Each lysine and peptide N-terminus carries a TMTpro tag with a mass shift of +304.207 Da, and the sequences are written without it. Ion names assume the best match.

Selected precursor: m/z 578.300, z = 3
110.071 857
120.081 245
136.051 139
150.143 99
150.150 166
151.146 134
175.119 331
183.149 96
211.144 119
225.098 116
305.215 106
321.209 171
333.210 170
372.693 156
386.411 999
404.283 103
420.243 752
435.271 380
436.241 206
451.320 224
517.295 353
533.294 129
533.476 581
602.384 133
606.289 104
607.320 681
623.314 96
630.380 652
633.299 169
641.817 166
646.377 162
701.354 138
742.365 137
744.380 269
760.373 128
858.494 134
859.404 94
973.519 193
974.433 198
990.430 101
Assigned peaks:
imm. H: 110.071
imm. F: 120.081
y1: 175.119
int(PL-CO): 183.149
int(PL): 211.144
whole tag: 305.215
b1: 420.243
y3: 435.271
b2: 517.295
a3: 602.384
y5: 607.320
b3: 630.380
y6-H2O: 742.365
y6: 760.373
b5: 858.494
b6: 973.519
y8: 990.430
Call: DPLLDDH(ox)GDFIR (50%); or DP(ox)LLDDHGDFIR (10%); or something else (40%)
Neutral mass: 1731.878 Da

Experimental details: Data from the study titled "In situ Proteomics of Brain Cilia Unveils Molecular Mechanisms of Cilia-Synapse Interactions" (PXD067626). The origin of the sample is Mus musculus. Sample details: extract: streptavidin-enriched biotinylated proteins; fraction: fraction 2. Digestion was done with trypsin. Fragmentation | HCD.